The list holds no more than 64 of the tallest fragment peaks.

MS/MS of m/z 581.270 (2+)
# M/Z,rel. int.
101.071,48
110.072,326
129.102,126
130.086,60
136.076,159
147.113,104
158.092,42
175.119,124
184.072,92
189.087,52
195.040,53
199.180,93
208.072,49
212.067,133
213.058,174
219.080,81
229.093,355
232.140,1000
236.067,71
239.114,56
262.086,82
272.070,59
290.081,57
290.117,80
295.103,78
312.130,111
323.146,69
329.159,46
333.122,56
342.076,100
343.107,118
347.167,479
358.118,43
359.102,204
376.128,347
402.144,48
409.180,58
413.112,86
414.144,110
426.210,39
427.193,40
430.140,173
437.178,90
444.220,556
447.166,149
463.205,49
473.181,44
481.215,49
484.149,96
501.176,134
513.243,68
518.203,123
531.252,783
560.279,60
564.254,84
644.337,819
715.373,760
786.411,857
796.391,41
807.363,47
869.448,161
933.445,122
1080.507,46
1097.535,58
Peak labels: y1 (175.119), y2 (232.140), y3 (347.167), y4 (444.220), y5 (531.252), y6 (644.337), y7 (715.373), y8 (786.411), y9 (933.445), b2 (229.093), b3 (376.128), b4 (447.166), b5 (518.203), y1-NH3 (158.092), y3-H2O (329.159), y4-H2O (426.210), y4-NH3 (427.193), y5-H2O (513.243), y9-CH4SO (869.448), b2-NH3 (212.067), b3-CH4SO (312.130), b3-H2O (358.118), b3-NH3 (359.102), b4-NH3 (430.140), b5-NH3 (501.176), internal-M(ox)A (219.080), internal-NM(ox) (262.086), internal-M(ox)AA (290.117), internal-NM(ox)A (333.122)
Ranked matches:
- NNM(ox)AAISPN(deam)GR - 0.98
Mods: oxidation on M3 and deamidation on N9
Chemical formula: C45H76N16O18S
Monoisotopic mass: 1160.5244 Da
Cleavages seen: 9 of 10
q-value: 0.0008
Order taken from the database: none

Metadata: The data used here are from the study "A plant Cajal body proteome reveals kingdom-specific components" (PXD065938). Sample organism: Nicotiana benthamiana. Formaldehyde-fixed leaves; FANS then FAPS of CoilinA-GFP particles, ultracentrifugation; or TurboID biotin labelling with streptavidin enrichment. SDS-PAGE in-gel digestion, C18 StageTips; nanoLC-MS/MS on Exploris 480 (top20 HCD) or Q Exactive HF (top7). Experimental condition: material: leaf; extract: streptavidin-enriched biotinylated proteins; treatment: biotin labelling; method: Q Exactive HF, top7; pooled peak list. The sample was digested using trypsin. The software merged each recognised isotope cluster into one peak at charge 1.